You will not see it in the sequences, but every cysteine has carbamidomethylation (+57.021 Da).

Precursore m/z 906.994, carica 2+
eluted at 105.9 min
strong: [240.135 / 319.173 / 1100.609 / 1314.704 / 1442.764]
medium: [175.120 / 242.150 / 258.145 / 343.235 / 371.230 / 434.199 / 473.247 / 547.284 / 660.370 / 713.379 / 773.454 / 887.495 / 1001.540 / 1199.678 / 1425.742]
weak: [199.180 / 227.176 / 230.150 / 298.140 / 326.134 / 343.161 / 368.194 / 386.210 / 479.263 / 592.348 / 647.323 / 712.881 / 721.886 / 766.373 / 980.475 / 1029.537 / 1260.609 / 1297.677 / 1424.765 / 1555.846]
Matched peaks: 175.120 is y1 | 199.180 is int(II-CO) | 227.176 is int(II) | 230.150 is a3 | 240.135 is b3-H2O | 242.150 is int(IQ) | 258.145 is b3 | 319.173 is y3 | 343.161 is int(QN(deam)V) | 343.235 is a4 | 371.230 is b4 | 434.199 is y4 | 547.284 is y5 | 660.370 is y6 | 712.881 is y13-H2O++ | 713.379 is b7 | 721.886 is y13++ | 773.454 is y7 | 887.495 is y8 | 1001.540 is y9 | 1100.609 is y10 | 1199.678 is y11 | 1297.677 is y12-NH3 | 1314.704 is y12 | 1424.765 is y13-H2O | 1425.742 is y13-NH3 | 1442.764 is y13 | 1555.846 is y14
Best candidate: GSIIQN(deam)VVNNLIIDGSR (prob. 0.99)
Modifications: deamidation on N6
Monoisotopic mass: 1811.9741 Da
Bond coverage: 13 of 16
From protein: Low molecular mass lipoprotein PBMHPC-21 (P09337)
Location: 62-78
Protein's organism: Bombyx mori
Stretches of unproven order: G1-I3, G15-S16

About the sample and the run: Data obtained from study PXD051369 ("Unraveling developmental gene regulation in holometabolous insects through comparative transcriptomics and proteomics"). organism=Bombyx mori. Experimental condition: material: whole animal; time: egg, freshly laid (white); stage: egg. Protein cleavage by trypsin. Instrument: Orbitrap Exploris 480; fragmentation: HCD.